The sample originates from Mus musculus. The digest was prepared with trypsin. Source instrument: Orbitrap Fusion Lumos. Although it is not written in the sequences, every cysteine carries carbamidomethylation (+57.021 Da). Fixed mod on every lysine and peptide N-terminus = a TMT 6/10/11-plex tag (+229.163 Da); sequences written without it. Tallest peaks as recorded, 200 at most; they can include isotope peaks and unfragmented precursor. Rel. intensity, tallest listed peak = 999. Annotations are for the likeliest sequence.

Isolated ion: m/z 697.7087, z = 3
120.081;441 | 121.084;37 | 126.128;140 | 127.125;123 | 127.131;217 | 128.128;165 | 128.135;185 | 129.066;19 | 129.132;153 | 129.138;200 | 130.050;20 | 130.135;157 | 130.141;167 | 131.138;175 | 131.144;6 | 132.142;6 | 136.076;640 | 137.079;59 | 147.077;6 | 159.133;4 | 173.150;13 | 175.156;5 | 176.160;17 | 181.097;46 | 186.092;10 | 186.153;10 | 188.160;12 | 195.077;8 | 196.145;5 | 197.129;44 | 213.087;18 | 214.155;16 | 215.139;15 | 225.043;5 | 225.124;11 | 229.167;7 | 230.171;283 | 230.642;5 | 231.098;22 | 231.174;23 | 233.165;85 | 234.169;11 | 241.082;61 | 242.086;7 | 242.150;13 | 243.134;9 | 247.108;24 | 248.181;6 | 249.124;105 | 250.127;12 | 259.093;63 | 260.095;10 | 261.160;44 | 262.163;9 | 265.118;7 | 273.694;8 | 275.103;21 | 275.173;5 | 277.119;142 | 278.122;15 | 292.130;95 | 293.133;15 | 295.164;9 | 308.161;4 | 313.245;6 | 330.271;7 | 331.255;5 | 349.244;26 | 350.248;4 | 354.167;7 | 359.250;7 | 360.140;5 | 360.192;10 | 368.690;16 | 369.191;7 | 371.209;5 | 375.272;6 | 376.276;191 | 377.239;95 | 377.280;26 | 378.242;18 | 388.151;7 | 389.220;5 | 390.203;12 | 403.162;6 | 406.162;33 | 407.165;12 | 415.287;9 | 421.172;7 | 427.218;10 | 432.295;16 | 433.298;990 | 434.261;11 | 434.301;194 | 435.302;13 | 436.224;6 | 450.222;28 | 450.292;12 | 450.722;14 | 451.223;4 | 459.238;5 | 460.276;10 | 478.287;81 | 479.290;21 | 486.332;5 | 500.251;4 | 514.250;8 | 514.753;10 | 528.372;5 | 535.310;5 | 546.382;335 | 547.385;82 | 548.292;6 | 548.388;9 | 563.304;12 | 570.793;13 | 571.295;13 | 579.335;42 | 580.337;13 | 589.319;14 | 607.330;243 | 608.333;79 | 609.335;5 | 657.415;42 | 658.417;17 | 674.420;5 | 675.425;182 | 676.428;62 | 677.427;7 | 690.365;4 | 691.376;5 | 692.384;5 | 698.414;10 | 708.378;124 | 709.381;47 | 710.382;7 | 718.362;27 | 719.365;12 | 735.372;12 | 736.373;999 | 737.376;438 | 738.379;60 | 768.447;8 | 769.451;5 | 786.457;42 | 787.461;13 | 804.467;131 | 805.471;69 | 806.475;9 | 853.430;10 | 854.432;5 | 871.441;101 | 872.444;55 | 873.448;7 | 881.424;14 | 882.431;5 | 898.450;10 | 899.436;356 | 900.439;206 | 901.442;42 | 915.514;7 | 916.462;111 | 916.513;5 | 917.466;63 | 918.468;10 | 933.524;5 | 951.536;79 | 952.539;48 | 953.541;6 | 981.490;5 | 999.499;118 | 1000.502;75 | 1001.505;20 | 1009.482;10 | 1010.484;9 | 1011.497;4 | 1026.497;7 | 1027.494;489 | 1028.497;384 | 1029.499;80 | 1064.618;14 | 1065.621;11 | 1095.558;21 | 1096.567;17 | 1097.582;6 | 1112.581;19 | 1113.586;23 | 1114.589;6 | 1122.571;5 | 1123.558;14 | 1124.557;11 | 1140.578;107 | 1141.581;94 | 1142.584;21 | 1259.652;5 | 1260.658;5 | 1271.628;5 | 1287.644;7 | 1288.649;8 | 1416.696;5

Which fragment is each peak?
b4	736.373
y2	433.298
imm Y	136.076
b6	1027.494
imm F	120.081
b4 M+1	737.376
b6 M+1	1028.497
b5	899.436
y3	546.382
cleaved tag	230.171
b3	607.330
reporter	127.131
b5 M+1	900.439
reporter	129.138
y2 M+1	434.301
y1	376.276
reporter	128.135
y4	675.425
reporter	131.138
reporter	130.141
reporter	128.128
reporter	130.135
reporter	129.132
int FE	277.119
reporter	126.128
y5	804.467
a4	708.378
reporter	127.125
a6	999.499
b7	1140.578
int FE-CO	249.124
a5	871.441
b1	377.239
int YQ	292.130
b7 M+1	1141.581
int LF-CO	233.165
y3 M+1	547.385
b2	478.287
b6 M+2	1029.499
b3 M+1	608.333
y6	951.536
a6 M+1	1000.502
y5 M+1	805.471
int EE	259.093
y4 M+1	676.428
int EE-H2O	241.082
b4 M+2	738.379
imm Y M+1	137.079
a5 M+1	872.444
y6 M+1	952.539
a4 M+1	709.381
int LF	261.160
y5-H2O	786.457
a3	579.335
y4-H2O	657.415
b5 M+2	901.442
imm F M+1	121.084
int FEE	406.162
b4-H2O	718.362
y1 M+1	377.280
a1	349.244
a7 M+1	1113.586
cleaved tag M+1	231.174
int TE	231.098
b7 M+2	1142.584
b2 M+1	479.290
a6 M+2	1001.505
a7	1112.581
b1 M+1	378.242
int TE-H2O	213.087
y4-H2O M+1	658.417
int QL-CO	214.155
int EL-CO	215.139
int FE M+1	278.122
int YQ M+1	293.133
y7	1064.618
b5-H2O	881.424
b3-H2O	589.319
b7-NH3	1123.558
int QL	242.150
y5-H2O M+1	787.461
y2 M+2	435.302
a3 M+1	580.337
int FEE M+1	407.165
int FE-CO M+1	250.127
a2	450.292
int LFE	390.203
b4-H2O M+1	719.365
int LF-CO M+1	234.169
b7-NH3 M+1	1124.557
int EL-H2O	225.124
y7 M+1	1065.621
b6-H2O	1009.482
int EE M+1	260.095
b2-H2O	460.276
y5 M+2	806.475
y2-H2O	415.287
y3 M+2	548.388
b6-H2O M+1	1010.484
int EL	243.134
int LF M+1	262.163
y3²⁺	273.694
b8 M+1	1288.649
int EYQ	421.172
int FEE-H2O	388.151
b8	1287.644
a5 M+2	873.448
int EE-H2O M+1	242.086
y1-NH3	359.250
y4 M+2	677.427
a4 M+2	710.382
y6 M+2	953.541
a7 M+2	1114.589
reporter	131.144
int EYQ-H2O	403.162
reporter M+1	132.142
y3-H2O	528.372
a8	1259.652
b7-H2O	1122.571
y6-H2O	933.524
int TEE	360.140
b3 M+2	609.335
int QLF	389.220
b5-H2O M+1	882.431
b9	1416.696
a8 M+1	1260.658
a1 M+1	350.248

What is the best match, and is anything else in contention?
FTEEYQLFEELGK
Assignment confidence: 99%

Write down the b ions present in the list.
b1, b2, b3, b4, b5, b6, b7, b8 and b9.

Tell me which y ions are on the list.
y1, y2, y3, y4, y5, y6 and y7.